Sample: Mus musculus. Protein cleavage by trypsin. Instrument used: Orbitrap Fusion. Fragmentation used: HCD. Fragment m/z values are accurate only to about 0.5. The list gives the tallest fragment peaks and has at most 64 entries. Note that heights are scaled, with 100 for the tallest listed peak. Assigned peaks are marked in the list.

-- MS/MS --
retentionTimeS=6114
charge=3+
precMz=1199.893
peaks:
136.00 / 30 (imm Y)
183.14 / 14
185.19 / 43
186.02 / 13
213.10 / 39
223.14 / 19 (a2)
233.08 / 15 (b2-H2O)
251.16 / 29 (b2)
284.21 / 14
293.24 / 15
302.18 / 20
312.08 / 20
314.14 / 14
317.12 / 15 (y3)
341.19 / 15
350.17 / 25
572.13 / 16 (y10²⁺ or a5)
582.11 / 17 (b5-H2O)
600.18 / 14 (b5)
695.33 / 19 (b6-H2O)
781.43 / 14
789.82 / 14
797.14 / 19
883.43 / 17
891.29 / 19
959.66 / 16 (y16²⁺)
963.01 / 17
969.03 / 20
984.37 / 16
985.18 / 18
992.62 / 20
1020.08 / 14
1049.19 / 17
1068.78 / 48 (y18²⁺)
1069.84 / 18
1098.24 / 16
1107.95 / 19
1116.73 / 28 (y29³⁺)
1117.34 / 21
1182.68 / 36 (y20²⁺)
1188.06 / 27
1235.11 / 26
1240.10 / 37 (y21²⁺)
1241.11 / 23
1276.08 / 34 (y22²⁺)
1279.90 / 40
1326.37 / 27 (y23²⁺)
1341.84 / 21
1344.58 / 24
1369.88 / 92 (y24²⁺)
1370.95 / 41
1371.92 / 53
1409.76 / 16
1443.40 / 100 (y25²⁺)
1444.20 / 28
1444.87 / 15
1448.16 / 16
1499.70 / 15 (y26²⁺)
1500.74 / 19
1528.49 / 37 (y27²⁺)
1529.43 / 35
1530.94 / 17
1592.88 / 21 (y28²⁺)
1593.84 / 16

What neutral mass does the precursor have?
The neutral mass is 3596.657 Da, from (m/z − 1.00728) × 3.

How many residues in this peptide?
The peptide has 31 residues.

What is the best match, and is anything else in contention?
SYYEGLFSTADLDSMLRYEDVQFGQHLDAAR
Probability correct: 0.99